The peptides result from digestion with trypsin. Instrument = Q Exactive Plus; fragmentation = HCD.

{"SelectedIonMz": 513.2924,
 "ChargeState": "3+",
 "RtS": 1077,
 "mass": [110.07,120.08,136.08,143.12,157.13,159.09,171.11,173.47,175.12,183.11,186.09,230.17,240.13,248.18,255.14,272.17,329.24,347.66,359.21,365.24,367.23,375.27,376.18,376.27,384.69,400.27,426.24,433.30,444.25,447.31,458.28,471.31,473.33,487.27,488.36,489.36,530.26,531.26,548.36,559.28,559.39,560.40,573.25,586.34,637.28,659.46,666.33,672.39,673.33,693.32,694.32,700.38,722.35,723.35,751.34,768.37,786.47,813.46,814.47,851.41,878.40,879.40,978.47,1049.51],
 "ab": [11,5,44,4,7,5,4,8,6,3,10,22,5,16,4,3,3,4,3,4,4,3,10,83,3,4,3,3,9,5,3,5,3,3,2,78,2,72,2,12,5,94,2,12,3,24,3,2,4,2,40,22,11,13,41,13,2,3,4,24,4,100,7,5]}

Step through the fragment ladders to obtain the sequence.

The 3+ precursor at m/z 513.2924 corresponds to a neutral mass of 1536.855 Da.

Reading from the C-terminal end, the y series starts at water plus a proton (19.018):
y1 376.27: +357.25 = K(+229.16)
y2 489.36: +113.09 = L/I
y3 560.40: +71.04 = A
y4 659.46: +99.06 = V
MH+ - last y ion: 878.40 = a gap, not read here

Reading the b ions from the N-terminus, with a proton (1.007) as the start:
b1 359.21: +358.20 = E with the terminal +229.16
b3 531.26: +172.05 = maybe D + G; order not shown
b4 694.32: +163.06 = Y
b5 751.34: +57.02 = G
b6 879.40: +128.06 = Q
b7 978.47: +99.07 = V
b8 1049.51: +71.04 = A
Remainder from the last b ion to MH+ minus water: 470.34 = maybe K(+229.16) + L/I; order not shown

From these steps alone: [+229.1629]-E[gap 172.05]YGQVALK[+229.1629]. Any L could be I.

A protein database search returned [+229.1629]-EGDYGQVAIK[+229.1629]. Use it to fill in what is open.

172.05: GD, 172.048 by calculation
Total: 1536.855 Da calculated, 1536.855 Da from the precursor.

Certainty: 0.99
Annotation:
mz,ion
376.27,y1
489.36,y2
560.40,y3
659.46,y4
359.21,b1
531.26,b3
694.32,b4
751.34,b5
879.40,b6
978.47,b7
1049.51,b8
666.33,a4
723.35,a5
851.41,a6
143.12,int VA-CO
171.11,int VA
186.09,int GQ
136.08,immonium Y
230.17,whole tag